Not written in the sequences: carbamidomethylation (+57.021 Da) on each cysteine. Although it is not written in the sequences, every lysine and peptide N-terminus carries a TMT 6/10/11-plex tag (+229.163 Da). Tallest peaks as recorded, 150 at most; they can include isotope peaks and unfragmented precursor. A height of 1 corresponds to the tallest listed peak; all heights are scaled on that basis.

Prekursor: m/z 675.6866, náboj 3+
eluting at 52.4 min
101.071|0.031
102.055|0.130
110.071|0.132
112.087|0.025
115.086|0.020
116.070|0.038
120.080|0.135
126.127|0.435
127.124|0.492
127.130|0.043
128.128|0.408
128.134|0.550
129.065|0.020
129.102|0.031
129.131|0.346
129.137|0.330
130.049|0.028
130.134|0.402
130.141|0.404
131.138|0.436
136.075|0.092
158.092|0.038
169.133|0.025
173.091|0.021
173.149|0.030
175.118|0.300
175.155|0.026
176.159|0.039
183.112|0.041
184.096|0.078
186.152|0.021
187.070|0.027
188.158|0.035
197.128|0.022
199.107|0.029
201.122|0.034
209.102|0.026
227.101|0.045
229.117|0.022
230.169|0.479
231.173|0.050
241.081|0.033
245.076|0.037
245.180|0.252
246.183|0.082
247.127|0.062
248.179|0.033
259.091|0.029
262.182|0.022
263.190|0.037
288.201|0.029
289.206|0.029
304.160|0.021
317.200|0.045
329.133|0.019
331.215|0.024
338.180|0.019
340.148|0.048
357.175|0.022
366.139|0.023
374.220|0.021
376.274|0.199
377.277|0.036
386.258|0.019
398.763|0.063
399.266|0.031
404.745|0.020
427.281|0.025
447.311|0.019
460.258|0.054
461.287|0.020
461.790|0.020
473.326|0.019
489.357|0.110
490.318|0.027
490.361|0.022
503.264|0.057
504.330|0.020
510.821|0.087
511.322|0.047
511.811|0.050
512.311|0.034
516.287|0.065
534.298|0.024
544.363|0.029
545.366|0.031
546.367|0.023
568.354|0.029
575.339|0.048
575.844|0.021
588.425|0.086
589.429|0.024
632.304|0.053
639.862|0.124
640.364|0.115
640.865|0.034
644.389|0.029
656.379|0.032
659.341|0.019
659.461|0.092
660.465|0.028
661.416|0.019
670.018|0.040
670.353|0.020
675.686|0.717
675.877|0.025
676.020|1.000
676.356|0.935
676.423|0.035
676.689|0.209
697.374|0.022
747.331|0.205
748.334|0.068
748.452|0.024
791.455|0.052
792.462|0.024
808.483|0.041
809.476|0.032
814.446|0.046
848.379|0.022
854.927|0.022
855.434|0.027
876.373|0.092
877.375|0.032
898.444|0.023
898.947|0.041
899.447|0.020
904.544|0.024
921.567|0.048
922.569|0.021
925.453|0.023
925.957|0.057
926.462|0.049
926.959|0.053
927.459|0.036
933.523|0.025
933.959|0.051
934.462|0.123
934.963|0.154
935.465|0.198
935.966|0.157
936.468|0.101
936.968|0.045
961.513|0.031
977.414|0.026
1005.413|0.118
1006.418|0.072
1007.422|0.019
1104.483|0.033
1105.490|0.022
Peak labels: y1 (175.118), y2 (304.160), y3 (661.416), y3²⁺ (331.215), y4 (808.483), y4²⁺ (404.745), y5 (921.567), y5²⁺ (461.287), y6²⁺ (510.821), y7²⁺ (575.339), y8²⁺ (639.862), y9²⁺ (697.374), y12²⁺ (854.927), b1 (317.200), b2 (374.220), b3 (503.264), b4 (632.304), b5 (747.331), b6 (876.373), b7 (1005.413), b8 (1104.483), y1-NH3 (158.092), y3-NH3 (644.389), y4-NH3 (791.455), y5-NH3 (904.544), a6 (848.379), a7 (977.414), prec³⁺ (675.686), imm(E) (102.055), imm(R-NH3) (112.087), imm(F) (120.080), intact tag (230.169), reporter ion (126.127), reporter ion (127.124), reporter ion (127.130), reporter ion (128.128), reporter ion (128.134), reporter ion (129.131), reporter ion (129.137), reporter ion (130.134), reporter ion (130.141), reporter ion (131.138), intact tag iso1 (231.173), y5²⁺ iso1 (461.790), y6²⁺ iso1 (511.322), y7²⁺ iso1 (575.844), y8²⁺ iso1 (640.364), y8²⁺ iso2 (640.865), prec³⁺ iso1 (676.020), prec³⁺ iso2 (676.356), prec³⁺ iso3 (676.689), b5 iso1 (748.334), y4-NH3 iso1 (792.462), y12²⁺ iso1 (855.434), b6 iso1 (877.375), y5 iso1 (922.569), b7 iso1 (1006.418), b7 iso2 (1007.422), b8 iso1 (1105.490)
Sequence: SGEEDEEVLFKER
Confidence: near certain, 99%
Formula: C82[13C]8H143N19[15N]2O31
Matched intensity: 69%
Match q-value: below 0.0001
From protein: E3 SUMO-protein ligase RanBP2 (Ranbp2, Q9ERU9)
Protein positions: 2754-2766
Protein's organism: Mus musculus
Observed mass: 2024.038 Da
Order not fixed by the main ion series: none

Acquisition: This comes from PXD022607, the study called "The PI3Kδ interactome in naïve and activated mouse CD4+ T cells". In terms of species, the sample is from Mus musculus. Sample details: material: CD4+ T cell blasts; extract: streptavidin affinity purification; mixed: p110δ-AviTag vs control pull-down, unstimulated vs TCR-stimulated. The peptides come from proteins digested with trypsin. Note that the data were acquired on Q Exactive Plus with HCD fragmentation.